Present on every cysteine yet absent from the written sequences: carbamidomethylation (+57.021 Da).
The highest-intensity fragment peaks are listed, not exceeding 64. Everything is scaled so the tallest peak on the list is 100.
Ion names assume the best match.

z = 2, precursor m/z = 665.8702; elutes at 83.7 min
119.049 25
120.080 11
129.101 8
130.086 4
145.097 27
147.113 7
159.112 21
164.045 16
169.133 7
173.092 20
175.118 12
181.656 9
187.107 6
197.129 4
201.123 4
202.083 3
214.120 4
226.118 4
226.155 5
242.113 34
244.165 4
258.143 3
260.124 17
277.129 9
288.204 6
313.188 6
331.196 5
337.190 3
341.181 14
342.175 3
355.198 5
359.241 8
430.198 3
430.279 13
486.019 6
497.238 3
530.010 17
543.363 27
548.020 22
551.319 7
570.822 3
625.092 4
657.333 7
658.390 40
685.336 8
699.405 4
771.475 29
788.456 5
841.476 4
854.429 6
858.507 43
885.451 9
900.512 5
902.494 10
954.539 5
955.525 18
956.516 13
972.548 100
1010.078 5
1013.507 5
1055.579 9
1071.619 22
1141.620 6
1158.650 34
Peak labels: y1 at 175.12, y2 at 288.20, y3 at 359.24, y4 at 430.28, y5 at 543.36, y6 at 658.39, y7 at 771.48, y8 at 858.51, y9 at 972.55, y10 at 1071.62, y11 at 1158.65, b2 at 173.09, b3 at 260.12, y8-NH3 at 841.48, y9-H2O at 954.54, y9-NH3 at 955.53, y11-NH3 at 1141.62, y11-H2O^2 at 570.82, b3-H2O at 242.11, b4-H2O at 341.18, a2 at 145.10, int(SV-CO) at 159.11, int(SV) at 187.11, int(SL) at 201.12, int(NS) at 202.08, int(VN) at 214.12, int(ASV) at 258.14, int(NSLD) at 430.20
Possible identities: {"TASVNSLDLAAIR": 0.99}
Mods: none; Precursor error: +0.5 ppm; Intensity explained: 65%; Backbone bonds with an ion: 11 of 12; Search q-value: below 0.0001; Source protein: Probable cysteine desulfurase (csd, P9WQ69); Organism: Mycobacterium tuberculosis; Observed mass: 1329.726 Da; Order not shown by the fragments: T1-A2

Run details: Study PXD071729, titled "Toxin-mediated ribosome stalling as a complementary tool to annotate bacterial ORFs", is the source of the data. Sample from Mycobacterium tuberculosis H37Rv. The digest was prepared with trypsin. Measured on Orbitrap Eclipse.